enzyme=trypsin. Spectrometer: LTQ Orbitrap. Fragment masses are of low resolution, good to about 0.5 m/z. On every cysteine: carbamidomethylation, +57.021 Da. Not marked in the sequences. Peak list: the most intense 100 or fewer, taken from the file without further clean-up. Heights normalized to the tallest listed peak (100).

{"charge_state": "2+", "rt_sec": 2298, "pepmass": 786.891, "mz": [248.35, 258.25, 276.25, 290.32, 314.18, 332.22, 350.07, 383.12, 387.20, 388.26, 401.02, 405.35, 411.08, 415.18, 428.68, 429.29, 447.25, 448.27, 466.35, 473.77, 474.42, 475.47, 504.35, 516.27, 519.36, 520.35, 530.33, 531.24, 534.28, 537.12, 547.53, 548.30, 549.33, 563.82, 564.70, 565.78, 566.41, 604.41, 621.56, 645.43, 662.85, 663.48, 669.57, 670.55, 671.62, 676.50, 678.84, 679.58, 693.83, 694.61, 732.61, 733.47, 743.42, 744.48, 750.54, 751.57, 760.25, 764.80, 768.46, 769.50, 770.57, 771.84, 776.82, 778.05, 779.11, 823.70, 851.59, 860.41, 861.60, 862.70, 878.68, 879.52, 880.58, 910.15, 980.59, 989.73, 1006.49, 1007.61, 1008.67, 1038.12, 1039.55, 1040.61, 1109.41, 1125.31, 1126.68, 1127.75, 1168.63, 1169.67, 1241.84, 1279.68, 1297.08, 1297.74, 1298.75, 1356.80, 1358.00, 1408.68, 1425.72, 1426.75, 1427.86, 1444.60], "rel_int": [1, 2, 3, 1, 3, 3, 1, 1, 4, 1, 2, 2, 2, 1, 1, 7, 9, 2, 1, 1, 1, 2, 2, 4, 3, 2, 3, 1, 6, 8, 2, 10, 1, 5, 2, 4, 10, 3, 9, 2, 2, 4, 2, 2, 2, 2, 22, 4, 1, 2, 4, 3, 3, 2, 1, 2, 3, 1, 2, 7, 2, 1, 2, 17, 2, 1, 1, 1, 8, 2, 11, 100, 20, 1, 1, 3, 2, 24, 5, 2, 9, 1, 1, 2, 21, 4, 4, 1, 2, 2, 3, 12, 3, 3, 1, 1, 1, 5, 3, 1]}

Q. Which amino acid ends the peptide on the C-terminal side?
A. K, lysine.

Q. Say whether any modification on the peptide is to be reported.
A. Yes - a heavy SILAC label on K6 and a heavy SILAC label on K13.

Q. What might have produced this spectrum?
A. SEDDLK[Label:13C(6)]PLEEEEK[Label:13C(6)] - 0.99

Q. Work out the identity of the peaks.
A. 879.52: y7; 678.84: y11++; 1126.68: y9; 880.58: y7 isotope; 778.05: p-H2O++; 447.25: b4; 621.56: y10++; 861.60: y7-H2O; 429.29: b4-H2O; 1127.75: y9 isotope; 332.22: b3; 1356.80: y11; 743.42: y12++; 314.18: b3-H2O; 676.50: b6-H2O; 411.08: y3; 448.27: b4 isotope; 862.70: y7-H2O isotope; 1358.00: y11 isotope

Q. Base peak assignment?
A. That's y7 at m/z 879.52, in other words the last 7 residues (PLEEEEK), charge 1+.

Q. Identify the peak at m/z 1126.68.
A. m/z 1126.68 corresponds to y9, i.e. the last 9 residues (LKPLEEEEK), charge 1+.

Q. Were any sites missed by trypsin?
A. No missed sites.

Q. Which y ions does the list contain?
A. y3, y7, y9, y10, y11 and y12.